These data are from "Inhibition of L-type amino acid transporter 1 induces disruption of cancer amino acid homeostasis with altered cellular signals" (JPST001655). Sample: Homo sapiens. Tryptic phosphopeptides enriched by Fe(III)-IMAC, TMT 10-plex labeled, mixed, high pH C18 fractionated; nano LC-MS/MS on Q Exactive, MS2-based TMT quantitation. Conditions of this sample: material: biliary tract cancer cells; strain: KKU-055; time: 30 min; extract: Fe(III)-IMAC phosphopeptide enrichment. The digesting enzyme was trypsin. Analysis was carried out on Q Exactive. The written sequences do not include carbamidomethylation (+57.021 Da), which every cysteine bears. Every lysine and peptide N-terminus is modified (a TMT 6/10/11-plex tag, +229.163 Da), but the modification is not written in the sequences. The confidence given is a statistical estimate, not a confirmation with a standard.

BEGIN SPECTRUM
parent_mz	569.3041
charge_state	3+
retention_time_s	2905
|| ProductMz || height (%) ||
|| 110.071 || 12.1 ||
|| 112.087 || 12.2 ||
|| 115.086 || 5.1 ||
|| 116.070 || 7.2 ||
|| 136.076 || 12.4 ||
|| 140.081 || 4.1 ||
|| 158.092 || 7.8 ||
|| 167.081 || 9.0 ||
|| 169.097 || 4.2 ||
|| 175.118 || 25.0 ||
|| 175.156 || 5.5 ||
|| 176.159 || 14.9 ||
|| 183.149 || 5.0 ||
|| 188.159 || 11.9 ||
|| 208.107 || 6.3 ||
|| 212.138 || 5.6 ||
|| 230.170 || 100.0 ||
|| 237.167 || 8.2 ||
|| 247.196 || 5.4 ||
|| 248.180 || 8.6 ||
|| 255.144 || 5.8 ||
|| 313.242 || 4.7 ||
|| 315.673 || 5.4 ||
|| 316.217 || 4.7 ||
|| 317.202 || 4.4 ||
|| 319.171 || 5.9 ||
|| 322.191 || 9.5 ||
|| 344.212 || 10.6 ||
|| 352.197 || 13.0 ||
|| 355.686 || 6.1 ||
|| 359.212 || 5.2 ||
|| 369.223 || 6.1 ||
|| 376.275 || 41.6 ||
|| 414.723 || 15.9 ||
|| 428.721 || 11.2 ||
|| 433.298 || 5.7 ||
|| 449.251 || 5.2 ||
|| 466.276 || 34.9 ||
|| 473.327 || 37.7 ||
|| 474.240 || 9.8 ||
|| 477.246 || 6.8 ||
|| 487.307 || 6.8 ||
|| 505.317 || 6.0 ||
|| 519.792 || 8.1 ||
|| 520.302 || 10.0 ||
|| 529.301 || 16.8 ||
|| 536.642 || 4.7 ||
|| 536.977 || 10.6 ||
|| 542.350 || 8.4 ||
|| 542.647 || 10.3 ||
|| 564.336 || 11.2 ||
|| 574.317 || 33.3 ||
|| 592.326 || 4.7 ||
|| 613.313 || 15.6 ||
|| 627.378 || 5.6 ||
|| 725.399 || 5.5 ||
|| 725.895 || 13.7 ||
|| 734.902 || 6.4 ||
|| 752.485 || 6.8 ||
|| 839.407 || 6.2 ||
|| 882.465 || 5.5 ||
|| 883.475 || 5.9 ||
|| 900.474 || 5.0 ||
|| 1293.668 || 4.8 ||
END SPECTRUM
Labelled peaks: [(376.28, "y1"), (473.33, "y2"), (237.17, "y2(2+)"), (359.21, "b1"), (474.24, "b2"), (315.67, "b3(2+)"), (428.72, "b5(2+)"), (477.25, "b6(2+)"), (542.35, "y3-H3PO4"), (752.49, "y5-H3PO4"), (613.31, "b3-NH3"), (355.69, "b4-NH3(2+)"), (839.41, "b5-NH3"), (536.64, "precursor-H3PO4(3+)"), (112.09, "R-NH3 immonium"), (230.17, "tag ion")]
Interpretation: EDRPEPLS(ph)PK
Reliability: 99%
Intensity explained: 39%; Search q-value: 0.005; Source protein: Opioid growth factor receptor (OGFR, Q9NZT2); Position in protein: 371-380; Species: Homo sapiens; Order not shown by the fragments: P4-E5, L7-S8